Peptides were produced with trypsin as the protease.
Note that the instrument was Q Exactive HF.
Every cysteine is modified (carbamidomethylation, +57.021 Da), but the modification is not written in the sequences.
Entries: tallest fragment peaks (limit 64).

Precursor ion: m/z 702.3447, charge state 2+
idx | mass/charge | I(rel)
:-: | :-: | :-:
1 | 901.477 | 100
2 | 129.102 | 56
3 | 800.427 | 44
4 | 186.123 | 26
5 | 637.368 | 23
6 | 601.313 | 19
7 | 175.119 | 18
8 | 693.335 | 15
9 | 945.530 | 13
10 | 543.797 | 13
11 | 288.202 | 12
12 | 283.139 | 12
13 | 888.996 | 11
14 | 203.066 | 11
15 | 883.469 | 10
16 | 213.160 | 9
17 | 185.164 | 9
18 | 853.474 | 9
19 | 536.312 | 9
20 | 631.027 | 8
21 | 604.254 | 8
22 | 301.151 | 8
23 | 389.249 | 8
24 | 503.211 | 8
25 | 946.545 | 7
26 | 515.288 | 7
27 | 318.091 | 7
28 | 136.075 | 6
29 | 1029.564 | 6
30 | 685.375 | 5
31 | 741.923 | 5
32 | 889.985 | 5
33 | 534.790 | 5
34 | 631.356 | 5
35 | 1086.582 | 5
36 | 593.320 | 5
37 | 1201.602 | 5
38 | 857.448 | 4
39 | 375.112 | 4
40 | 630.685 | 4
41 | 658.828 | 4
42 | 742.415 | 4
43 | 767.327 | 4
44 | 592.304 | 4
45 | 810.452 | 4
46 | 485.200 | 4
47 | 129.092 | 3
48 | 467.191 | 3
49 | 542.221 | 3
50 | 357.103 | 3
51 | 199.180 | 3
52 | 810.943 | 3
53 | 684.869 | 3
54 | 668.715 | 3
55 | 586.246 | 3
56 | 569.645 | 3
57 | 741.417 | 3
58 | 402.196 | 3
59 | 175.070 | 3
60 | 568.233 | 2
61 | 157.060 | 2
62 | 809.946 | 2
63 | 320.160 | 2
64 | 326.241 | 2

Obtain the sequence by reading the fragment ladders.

Neutral mass 1402.675 Da (precursor m/z 702.3447, 2+).

The y ions, taken from the C-terminus, build up from water plus a proton (19.018):
y1 175.119: +156.101 = R
y2 288.202: +113.083 = L/I
y3 389.249: +101.047 = T
y4 536.312: +147.063 = F
y5 637.368: +101.056 = T
y6 800.427: +163.059 = Y
y7 901.477: +101.050 = T
y8 1029.564: +128.087 = K
y9 1086.582: +57.018 = G
y10 1201.602: +115.020 = D
Last y ion to MH+: 202.08 = possibly A + M, or T + T

b series read N-terminus first; origin at a proton (1.007):
b2 203.066: +202.059 = possibly A + M, or D + S
b3 318.091: +115.025 = D
b4 375.112: +57.021 = G
b5 503.211: +128.099 = K
b6 604.254: +101.043 = T
b7 767.327: +163.073 = Y

Together the steps give <gap 202.059>DGKTYTFTLR, with each open stretch written as its mass. Any L could be I.

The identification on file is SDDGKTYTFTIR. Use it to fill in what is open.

SD weighs 202.059, for the gap of 202.059.
Calculated mass 1402.673 Da; observed 1402.675 Da.

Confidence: almost certain, 99%
Peaks accounted for: y_1 (175.12), y_2 (288.20), y_3 (389.25), y_4 (536.31), y_5 (637.37), y_6 (800.43), y_7 (901.48), y_8 (1029.56), y_8++ (515.29), y_9 (1086.58), y_9++ (543.80), y_10 (1201.60), y_10++ (601.31), y_11++ (658.83), b_2 (203.07), b_3 (318.09), b_4 (375.11), b_5 (503.21), b_6 (604.25), b_7 (767.33), y_7-H2O (883.47), y_9-H2O++ (534.79), y_10-H2O++ (592.30), b_4-H2O (357.10), b_5-H2O (485.20), b_6-H2O (586.25), a_2 (175.07), parent-H2O++ (693.34), internal GK (186.12), internal DGK (301.15), internal DGKT (402.20), immonium Y (136.08)